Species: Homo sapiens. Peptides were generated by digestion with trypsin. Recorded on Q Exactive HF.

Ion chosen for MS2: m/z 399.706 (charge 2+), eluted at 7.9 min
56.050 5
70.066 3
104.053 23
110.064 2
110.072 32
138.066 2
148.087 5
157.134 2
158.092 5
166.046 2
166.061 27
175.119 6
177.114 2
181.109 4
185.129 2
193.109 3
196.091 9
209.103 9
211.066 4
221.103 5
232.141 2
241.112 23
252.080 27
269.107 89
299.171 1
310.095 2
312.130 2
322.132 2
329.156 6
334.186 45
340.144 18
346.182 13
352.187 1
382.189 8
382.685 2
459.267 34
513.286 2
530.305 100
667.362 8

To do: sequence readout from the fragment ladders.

Precursor record: m/z 399.706 | charge 2+ | neutral mass 797.397 Da.

y fragments, read from the C-terminus, starting with one water and one proton (19.018):
y1 175.119: +156.101 = R
y2 232.141: +57.022 = G
y3 346.182: +114.041 = N
y4 459.267: +113.085 = L/I
y5 530.305: +71.038 = A
y6 667.362: +137.057 = H
Last y ion to MH+: 131.04 = M

b series, read from the N-terminus, beginning at a proton (1.007):
b2 269.107: +268.100 = a gap (could be H + M, in either order)
b3 340.144: +71.037 = A

MHAINGR matches; calculated mass 797.397 Da. Caveat: nothing in these steps tells L from I.

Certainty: confident, 99%
Marked peaks: y1+ (175.119) | y2+ (232.141) | y3+ (346.182) | y4+ (459.267) | y5+ (530.305) | y6+ (667.362) | y6++ (334.186) | b2+ (269.107) | b3+ (340.144) | y1-NH3+ (158.092) | y3-NH3+ (329.156) | b3-H2O+ (322.132) | a2+ (241.112) | internal-AI-CO (157.134) | internal-HA-CO (181.109) | internal-AI (185.129) | internal-HA (209.103) | internal-AIN (299.171) | Imm-M (104.053) | Imm-H (110.072)